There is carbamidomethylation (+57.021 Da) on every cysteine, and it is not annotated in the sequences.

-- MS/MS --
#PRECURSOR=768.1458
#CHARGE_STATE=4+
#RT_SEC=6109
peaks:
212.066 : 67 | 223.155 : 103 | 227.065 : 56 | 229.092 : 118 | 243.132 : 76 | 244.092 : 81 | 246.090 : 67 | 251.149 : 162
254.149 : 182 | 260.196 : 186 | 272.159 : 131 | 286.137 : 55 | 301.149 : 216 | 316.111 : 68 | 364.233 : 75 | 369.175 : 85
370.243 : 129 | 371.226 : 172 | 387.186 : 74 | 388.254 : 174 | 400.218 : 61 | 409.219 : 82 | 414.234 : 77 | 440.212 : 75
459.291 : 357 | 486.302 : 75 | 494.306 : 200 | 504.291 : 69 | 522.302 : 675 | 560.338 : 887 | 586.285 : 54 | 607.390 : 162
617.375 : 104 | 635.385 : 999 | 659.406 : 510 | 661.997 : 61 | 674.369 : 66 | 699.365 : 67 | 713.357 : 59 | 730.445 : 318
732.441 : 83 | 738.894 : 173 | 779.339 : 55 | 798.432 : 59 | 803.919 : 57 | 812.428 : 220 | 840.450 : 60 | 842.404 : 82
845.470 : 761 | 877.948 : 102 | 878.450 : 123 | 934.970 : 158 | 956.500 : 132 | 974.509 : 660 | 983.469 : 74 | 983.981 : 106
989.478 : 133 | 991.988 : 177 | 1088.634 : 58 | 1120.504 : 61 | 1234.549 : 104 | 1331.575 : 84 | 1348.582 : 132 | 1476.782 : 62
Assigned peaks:
260.196	y2
388.254	y3
459.291	y4
560.338	y5
659.406	y6
730.445	y7
845.470	y8
974.509	y9
272.159	b3
522.302	b5
635.385	b6
732.441	b7
1088.634	b10
674.369	b12 2+
1476.782	b13
738.894	b13 2+
812.428	b14 2+
877.948	b15 2+
934.970	b16 2+
991.988	b17 2+
370.243	y3-H2O
371.226	y3-NH3
414.234	y8-H2O 2+
956.500	y9-H2O
254.149	b3-H2O
504.291	b5-H2O
617.375	b6-H2O
803.919	b14-NH3 2+
983.469	b17-NH3 2+
494.306	a5
607.390	a6
223.155	int LH-CO
229.092	int NN
243.132	int LE
244.092	int DQ
246.090	int MN
251.149	int LH
286.137	int DAV
301.149	int TAQ
316.111	int EDA
364.233	int LHI
387.186	int DAVT
400.218	int VTAQ
409.219	int SALH
713.357	int PIKDQM
878.450	b15 2+ iso1
Candidates, best first:
  LSALHIPIKDQMEFMNNLEDAVTAQLK - near certain, 99%
Protein: Uncharacterized protein (NITMOv2_1184, A0A0K2G9I3) | Position in protein: 64-90 | Order not shown by the fragments: L1-A3, L4-H5, I8-D10, Q11-M12, L26-K27

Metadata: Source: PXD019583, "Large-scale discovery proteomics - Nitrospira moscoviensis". The sample originates from Nitrospira moscoviensis. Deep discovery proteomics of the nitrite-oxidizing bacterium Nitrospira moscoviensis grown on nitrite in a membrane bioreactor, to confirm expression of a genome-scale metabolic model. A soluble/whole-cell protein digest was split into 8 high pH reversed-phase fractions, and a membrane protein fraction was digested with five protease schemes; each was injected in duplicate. Experimental condition: run type: fraction series; strain: M-1; genome: NZ_CP011801.1; material: cells; medium: NOB mineral salts medium with nitrite; setting: membrane bioreactor, steady state; extract: soluble protein fraction, high pH reversed-phase fractionated; fraction: high pH fraction 8. Proteolytic enzyme: trypsin. Acquired on Q Exactive.